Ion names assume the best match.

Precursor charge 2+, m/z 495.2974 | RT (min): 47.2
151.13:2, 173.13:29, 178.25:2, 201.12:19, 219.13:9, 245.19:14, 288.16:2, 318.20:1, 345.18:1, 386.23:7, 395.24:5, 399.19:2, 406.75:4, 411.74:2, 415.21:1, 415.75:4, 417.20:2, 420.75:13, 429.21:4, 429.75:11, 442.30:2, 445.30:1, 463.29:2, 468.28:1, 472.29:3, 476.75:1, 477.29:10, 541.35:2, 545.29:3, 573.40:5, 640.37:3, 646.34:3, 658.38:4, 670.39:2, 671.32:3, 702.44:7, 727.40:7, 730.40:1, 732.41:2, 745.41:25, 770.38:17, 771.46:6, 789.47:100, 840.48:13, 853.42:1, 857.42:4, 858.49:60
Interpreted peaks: 245.19 is y2, 445.30 is y4, 573.40 is y5, 702.44 is y6, 789.47 is y7, 395.24 is y7^2, 201.12 is b2, 288.16 is b3, 417.20 is b4, 545.29 is b5, 646.34 is b6, 745.41 is b7, 858.49 is b8, 429.75 is b8^2, 771.46 is y7-18, 386.23 is y7-18^2, 399.19 is b4-18, 727.40 is b7-18, 840.48 is b8-18, 420.75 is b8-18^2, 173.13 is a2, 345.18 is internal SEK, 442.30 is internal KTVL
Peptide call: SLSEKTVLL (confidence 99%)
Chemical formula: C44H80N10O15
Monoisotopic mass: 988.5805 Da
Precursor mass error: -0.2 ppm
Bond coverage: 7 of 8
Protein: CD59 glycoprotein (CD59, P13987)
Location: 106-114
Protein's organism: Homo sapiens
Neutral mass: 988.580 Da

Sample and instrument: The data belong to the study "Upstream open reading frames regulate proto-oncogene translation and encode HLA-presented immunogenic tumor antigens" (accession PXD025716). Sample species: Homo sapiens. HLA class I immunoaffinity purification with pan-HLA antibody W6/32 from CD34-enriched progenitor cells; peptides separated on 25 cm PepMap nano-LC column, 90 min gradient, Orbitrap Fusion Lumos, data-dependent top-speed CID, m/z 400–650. Sample conditions: material: CD34-enriched hematopoietic progenitor cells from mobilized blood; clinical group: benign (no hematological malignancy); extract: HLA class I peptides (W6/32 immunoaffinity); method: nano-LC-MS/MS, Orbitrap Fusion Lumos, CID, positive. Protease treatment was omitted before the peptides were measured. Which fragmentation method? CID.